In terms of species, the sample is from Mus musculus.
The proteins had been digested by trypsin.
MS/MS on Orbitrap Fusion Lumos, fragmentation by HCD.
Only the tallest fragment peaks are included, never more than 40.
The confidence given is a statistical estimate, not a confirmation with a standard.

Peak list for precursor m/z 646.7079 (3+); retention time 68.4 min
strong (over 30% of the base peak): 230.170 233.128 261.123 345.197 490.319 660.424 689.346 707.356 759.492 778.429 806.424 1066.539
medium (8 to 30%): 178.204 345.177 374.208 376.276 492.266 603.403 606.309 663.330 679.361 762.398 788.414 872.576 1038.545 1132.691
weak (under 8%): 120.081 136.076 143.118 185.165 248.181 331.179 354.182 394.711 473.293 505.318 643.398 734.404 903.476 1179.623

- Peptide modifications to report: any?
  Yes, the peptide bears a TMT 6/10/11-plex tag on the N-terminus, deamidation on N1 and a TMT 6/10/11-plex tag on K13.

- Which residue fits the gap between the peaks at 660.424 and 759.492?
  The residue matching the gap of 99.068 is valine (V), residue mass 99.068.

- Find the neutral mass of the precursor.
  First m/z − 1.00728, then × 3: 1937.102 Da.

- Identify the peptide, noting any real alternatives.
  [TMT6plex]-N[Deamidated]FNTVPYIVGINK[TMT6plex]
Match confidence: 99%
Runners-up: none close

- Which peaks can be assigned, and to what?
  - 120.081: immonium F
- 136.076: immonium Y
- 230.170: intact tag
- 233.128: internal PY-28
- 261.123: internal PY
- 345.197: b1
- 374.208: internal PYI
- 376.276: y1
- 473.293: y2-17
- 490.319: y2
- 492.266: b2
- 603.403: y3
- 606.309: b3
- 643.398: y4-17
- 660.424: y4
- 679.361: a4
- 689.346: b4-18
- 707.356: b4
- 759.492: y5
- 778.429: a5
- 788.414: b5-18
- 806.424: b5
- 872.576: y6
- 903.476: b6
- 1038.545: a7
- 1066.539: b7
- 1132.691: y8
- 1179.623: b8

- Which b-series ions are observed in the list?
  b1, b2, b3, b4, b5, b6, b7 and b8.

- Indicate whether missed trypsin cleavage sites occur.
  Missed cleavages: none.

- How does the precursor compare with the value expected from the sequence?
  Theory gives m/z 646.7082; the error is then -0.5 ppm.

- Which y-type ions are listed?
  y1, y2, y3, y4, y5, y6 and y8.